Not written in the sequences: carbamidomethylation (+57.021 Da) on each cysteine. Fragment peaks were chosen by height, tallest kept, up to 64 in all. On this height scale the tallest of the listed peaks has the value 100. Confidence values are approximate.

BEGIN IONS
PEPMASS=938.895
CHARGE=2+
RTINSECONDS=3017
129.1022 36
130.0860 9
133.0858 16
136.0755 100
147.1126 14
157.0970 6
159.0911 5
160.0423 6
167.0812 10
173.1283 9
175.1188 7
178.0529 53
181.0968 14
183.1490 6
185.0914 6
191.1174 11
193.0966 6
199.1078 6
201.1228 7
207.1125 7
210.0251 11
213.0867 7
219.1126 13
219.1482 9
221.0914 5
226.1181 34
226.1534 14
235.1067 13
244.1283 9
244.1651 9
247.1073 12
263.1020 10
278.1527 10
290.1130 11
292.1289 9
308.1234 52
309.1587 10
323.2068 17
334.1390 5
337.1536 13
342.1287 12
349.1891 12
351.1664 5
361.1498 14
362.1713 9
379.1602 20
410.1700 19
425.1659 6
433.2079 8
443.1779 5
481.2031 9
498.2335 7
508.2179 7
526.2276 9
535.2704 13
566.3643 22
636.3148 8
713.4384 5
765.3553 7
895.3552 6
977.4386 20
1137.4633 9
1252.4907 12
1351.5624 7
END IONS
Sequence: SGYAFVDCPDETWAMK
Confidence: high, 99%
Modifications: only the fixed ones | Calculated mass: 1875.7808 Da | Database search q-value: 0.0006 | Residues whose order the peaks leave open: S1-Y3, P9-D10
Annotation: 129.1022 [y1-H2O+], 130.0860 [y1-NH3+], 136.0755 [imm. Y], 147.1126 [y1+], 159.0911 [imm. W], 278.1527 [y2+], 290.1130 [b3-H2O+], 292.1289 [internal GYA], 308.1234 [b3+], 342.1287 [internal PDE], 349.1891 [y3+], 351.1664 [a4+], 361.1498 [b4-H2O+], 362.1713 [internal FVD], 379.1602 [b4+], 433.2079 [internal AFVD], 443.1779 [internal PDET], 498.2335 [a5+], 508.2179 [b5-H2O+], 526.2276 [b5+], 535.2704 [y4+], 636.3148 [y5+], 765.3553 [y6+], 977.4386 [y8+], 1137.4633 [y9+], 1252.4907 [y10+], 1351.5624 [y11+]

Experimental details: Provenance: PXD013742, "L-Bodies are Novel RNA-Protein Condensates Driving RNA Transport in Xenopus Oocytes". Source organism: Xenopus laevis. Conditions of this sample: material: oocyte lysate, cross-linked, size-exclusion void-volume fractions; time: stage II oocyte. The peptides come from proteins digested with trypsin. The instrument in this experiment was Q Exactive.